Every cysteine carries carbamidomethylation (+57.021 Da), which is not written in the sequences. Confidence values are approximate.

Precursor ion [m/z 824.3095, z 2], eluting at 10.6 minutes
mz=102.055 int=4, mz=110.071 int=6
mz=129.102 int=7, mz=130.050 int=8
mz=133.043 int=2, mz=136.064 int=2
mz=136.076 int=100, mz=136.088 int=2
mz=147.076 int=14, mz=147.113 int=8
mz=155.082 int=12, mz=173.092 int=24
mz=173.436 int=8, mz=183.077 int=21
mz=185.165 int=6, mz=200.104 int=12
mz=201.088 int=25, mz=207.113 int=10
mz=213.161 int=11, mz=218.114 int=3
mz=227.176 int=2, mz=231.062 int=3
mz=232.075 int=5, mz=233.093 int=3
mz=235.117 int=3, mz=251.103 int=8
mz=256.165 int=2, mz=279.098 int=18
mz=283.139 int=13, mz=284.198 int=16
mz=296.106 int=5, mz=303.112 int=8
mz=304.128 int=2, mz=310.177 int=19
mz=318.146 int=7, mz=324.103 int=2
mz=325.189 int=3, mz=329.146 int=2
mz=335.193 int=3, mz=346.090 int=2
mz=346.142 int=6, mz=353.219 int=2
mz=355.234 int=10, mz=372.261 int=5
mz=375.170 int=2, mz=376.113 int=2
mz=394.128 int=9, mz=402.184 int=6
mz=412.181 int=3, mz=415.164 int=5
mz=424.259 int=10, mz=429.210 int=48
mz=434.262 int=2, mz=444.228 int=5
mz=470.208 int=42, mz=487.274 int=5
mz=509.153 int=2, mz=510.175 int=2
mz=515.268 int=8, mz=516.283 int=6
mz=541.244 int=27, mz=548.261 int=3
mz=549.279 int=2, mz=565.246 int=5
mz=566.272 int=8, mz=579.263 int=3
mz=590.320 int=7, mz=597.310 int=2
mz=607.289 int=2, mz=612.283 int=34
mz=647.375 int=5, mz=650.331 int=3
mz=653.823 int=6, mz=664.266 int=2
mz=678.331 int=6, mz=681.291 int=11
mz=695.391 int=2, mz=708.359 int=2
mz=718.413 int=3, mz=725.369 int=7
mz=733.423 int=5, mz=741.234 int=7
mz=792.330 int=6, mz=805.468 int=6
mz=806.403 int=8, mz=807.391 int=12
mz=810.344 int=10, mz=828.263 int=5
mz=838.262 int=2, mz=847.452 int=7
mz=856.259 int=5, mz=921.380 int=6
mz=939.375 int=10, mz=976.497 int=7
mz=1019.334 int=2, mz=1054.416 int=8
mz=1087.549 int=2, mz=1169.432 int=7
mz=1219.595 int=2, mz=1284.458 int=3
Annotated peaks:
147.076 y1 +Q
218.114 y2 +A
429.210 y5 +PGG
566.272 y6 +H
681.291 y7 +D
810.344 y8 +E
939.375 y9 +E
1054.416 y10 +D
1169.432 y11 +D
1284.458 y12 +D
201.088 b2 +EA
838.262 b7
130.050 y1-NH3
200.104 y2-H2O
412.181 y5-NH3
664.266 y7-NH3
792.330 y8-H2O
921.380 y9-H2O
183.077 b2-H2O
346.142 b3-H2O
102.055 a1
173.092 a2
283.139 internal PGGA
346.090 internal DDD
394.128 internal YDD
509.153 internal YDDD
110.071 imm(H)
136.076 imm(Y)
Match: EAYDDDEEDHPGGAQ - confident, 99%
PTMs: none; Molecular formula: C66H90N18O32; Calculated mass: 1646.5969 Da; Precursor mass error: +4.6 ppm; Bonds covered: 11 of 14; Source protein: Chaperone protein dnaJ 2 (ATJ2, P42825); Protein positions: 398-412; Observed mass: 1646.604 Da

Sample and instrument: Sample: Arabidopsis thaliana. The sample: strain: T87 cell line; material: cultured cells; genotype: stably expressing 3xFLAG-10xHis-NRPE1 and GFP; extract: anti-FLAG affinity purified Pol V complex; medium: JPL3 medium. The protease here was trypsin. These are HCD spectra acquired on Q Exactive.